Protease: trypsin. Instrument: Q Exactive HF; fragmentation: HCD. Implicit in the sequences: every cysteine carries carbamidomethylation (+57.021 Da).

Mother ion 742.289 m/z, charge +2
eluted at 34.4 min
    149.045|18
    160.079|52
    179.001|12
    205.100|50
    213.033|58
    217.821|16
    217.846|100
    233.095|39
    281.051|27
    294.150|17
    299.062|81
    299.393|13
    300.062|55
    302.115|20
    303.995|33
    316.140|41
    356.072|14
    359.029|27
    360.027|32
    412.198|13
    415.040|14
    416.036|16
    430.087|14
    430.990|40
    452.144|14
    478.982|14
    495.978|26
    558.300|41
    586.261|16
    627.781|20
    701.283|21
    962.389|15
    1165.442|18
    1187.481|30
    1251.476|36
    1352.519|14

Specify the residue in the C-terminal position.
Lysine (K).

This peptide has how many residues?
Residue count: 12.

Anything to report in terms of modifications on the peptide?
Yes, report oxidation on M11.

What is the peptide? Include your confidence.
MTSSDNFDEYM(ox)K
Estimated confidence: firm
Alternatives: none in contention

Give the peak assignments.
  205.100 a2
  233.095 b2
  1251.476 y10
  1187.481 y10-CH4SO
  701.283 y5
  302.115 b3-H2O
  294.150 y2
  586.261 y4
  962.389 y7
  1352.519 y11

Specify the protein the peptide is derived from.
Adipocyte fatty acid-binding protein (fabp4b, Q503X5), residues 11 to 22.

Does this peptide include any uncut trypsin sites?
None were missed.

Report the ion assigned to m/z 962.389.
The peak at m/z 962.389 comes from y7, that is, the last 7 residues (NFDEYMK), charge 1+.